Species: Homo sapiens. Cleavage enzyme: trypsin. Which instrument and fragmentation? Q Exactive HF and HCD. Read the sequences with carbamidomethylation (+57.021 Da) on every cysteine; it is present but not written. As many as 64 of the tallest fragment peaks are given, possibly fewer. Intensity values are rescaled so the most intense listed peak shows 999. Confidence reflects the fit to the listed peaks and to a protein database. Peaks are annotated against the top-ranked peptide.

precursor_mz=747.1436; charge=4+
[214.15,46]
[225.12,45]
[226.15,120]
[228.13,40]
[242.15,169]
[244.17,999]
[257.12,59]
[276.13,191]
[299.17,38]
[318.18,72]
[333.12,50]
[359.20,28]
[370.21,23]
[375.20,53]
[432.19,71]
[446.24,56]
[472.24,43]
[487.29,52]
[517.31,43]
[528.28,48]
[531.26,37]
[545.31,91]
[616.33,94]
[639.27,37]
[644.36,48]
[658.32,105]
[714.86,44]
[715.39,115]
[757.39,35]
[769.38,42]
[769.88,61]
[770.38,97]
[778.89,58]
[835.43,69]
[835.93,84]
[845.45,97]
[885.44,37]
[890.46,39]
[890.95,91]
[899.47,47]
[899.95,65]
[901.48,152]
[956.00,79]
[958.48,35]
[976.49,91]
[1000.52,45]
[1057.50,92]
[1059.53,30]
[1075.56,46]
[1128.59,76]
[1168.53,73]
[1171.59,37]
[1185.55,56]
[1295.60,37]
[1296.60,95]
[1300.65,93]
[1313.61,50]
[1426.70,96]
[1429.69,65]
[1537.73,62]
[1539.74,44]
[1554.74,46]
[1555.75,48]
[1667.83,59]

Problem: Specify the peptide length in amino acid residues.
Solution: 27 residues long.

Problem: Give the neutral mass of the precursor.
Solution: A neutral mass of 2984.545 Da follows from (m/z − 1.00728) × 4.

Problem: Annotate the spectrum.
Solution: 244.17 y2 +PK, 359.20 y3 +D, 487.29 y4 +K, 616.33 y5 +E, 715.39 y6 +V, 901.48 y7 +W, 1128.59 y9 +QV, 1300.65 y11 +GD, 714.86 y12++ +Q, 778.89 y13++ +Q, 835.43 y14++ +L, 899.47 y15++ +Q, 956.00 y16++ +L, 1171.59 y21++, 318.18 b3 +GLF, 446.24 b4 +Q, 545.31 b5 +V, 845.45 b9, 976.49 b10 +M, 1075.56 b11 +V, 226.15 y2-H2O, 1539.74 y13-NH3, 769.88 y13-H2O++, 770.38 y13-NH3++, 890.46 y15-H2O++, 890.95 y15-NH3++, 528.28 b5-NH3, 958.48 b10-H2O, 214.15 LQ-CO internal, 228.13 QV internal, 242.15 LQ internal, 257.12 QQ internal, 276.13 FQ internal, 333.12 SGGM internal, 370.21 QLQ internal, 375.20 FQV internal, 472.24 VEKD internal, 835.93 y14++ M+1

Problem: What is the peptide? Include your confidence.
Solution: GLFQVVSGGMVLQLQQGDQVWVEKDPK
P(correct): 99%
Competing matches: none close